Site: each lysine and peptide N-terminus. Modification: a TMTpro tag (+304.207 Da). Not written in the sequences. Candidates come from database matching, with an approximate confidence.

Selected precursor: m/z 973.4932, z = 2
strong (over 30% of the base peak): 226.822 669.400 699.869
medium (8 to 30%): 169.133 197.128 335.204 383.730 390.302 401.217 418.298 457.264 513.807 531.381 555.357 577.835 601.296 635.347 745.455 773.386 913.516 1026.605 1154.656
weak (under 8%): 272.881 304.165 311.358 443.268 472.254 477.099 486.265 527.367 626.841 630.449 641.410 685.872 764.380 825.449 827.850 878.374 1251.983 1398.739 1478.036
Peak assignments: {"y2": 304.17, "y3": 401.22, "b1": 418.30, "b2": 555.36, "b3": 669.40, "b5": 913.52, "b6": 1026.61, "b6++": 513.81, "b7": 1154.66, "b7++": 577.84, "b8++": 635.35, "b9": 1398.74, "b9++": 699.87, "b10++": 773.39, "b10-H2O++": 764.38, "a1": 390.30, "a2": 527.37, "a3": 641.41, "internal PV-CO": 169.13, "internal PV": 197.13, "internal NPFL": 472.25, "internal PFLQD": 601.30}
Rank 1: LHNPFLQDEM[+15.9949]PVW (prob. 0.99)
PTMs: oxidation on M10
Mass error: -0.5 ppm
Cleavages seen: 10 of 12
Order taken from the database: P4-F5, V12-W13

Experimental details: Proteolytic enzyme: trypsin. Data acquired on Orbitrap Fusion Lumos.